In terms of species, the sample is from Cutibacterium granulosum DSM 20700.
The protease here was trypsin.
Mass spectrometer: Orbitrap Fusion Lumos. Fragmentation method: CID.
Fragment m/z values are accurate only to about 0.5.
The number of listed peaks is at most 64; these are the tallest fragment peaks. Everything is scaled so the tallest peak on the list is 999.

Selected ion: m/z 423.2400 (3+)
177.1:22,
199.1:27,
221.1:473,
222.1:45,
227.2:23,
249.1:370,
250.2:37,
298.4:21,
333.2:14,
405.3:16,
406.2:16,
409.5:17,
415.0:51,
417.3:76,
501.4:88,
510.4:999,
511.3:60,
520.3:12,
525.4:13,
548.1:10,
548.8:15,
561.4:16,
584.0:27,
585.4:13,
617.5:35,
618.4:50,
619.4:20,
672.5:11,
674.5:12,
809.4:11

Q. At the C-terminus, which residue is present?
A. Lysine (K)

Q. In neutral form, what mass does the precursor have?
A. The value is 1266.698 Da, the product of (m/z − 1.00728) and 3.

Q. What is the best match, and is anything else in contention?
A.
* TFPLHSPIIDK (confidence 99%)

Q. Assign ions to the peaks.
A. y9^2 510.4 | a2 221.1 | b2 249.1 | y9-H2O^2 501.4 | precursor-H2O^3 417.3 | y10^2 584.0 | y5 585.4 | y7 809.4

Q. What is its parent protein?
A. Large ribosomal subunit protein bL19 (rplS, U1EUT1), residues 73 to 83.

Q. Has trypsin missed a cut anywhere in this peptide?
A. No.

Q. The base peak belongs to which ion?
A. What appears at m/z 510.4 is y9^2, namely the last 9 residues (PLHSPIIDK), charge 2+.